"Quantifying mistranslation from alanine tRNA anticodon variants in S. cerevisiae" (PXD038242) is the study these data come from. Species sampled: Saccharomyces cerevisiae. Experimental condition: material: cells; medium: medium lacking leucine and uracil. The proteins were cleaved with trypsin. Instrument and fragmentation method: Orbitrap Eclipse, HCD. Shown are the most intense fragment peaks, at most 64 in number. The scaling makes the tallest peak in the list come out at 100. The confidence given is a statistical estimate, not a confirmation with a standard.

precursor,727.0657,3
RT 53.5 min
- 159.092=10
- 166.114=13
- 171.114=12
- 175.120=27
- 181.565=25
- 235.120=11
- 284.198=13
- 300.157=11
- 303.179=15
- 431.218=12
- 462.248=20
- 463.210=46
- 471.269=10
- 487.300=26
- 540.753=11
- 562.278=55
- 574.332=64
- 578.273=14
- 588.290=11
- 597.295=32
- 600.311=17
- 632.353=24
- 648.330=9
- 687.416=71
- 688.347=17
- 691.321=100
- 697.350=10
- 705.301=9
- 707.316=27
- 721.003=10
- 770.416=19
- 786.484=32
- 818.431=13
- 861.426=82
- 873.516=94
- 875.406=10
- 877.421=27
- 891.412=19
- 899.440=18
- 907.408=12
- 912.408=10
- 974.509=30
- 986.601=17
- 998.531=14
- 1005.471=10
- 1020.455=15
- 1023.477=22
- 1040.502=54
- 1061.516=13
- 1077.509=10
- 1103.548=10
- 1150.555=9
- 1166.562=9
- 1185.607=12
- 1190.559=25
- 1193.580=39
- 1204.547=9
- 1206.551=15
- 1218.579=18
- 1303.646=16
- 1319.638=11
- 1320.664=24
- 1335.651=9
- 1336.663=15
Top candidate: IAK(ac)EEHGSEK(ac)ISVISGVGVR, 35%
Explained peaks:
175.120 y_1
487.300 y_5
574.332 y_6
588.290 b_10-H2O++
597.295 b_10++
687.416 y_7
688.347 b_12-H2O++
697.350 b_12++
786.484 y_8
873.516 y_9
986.601 y_10
1005.471 b_9-H2O
1023.477 b_9
1193.580 b_10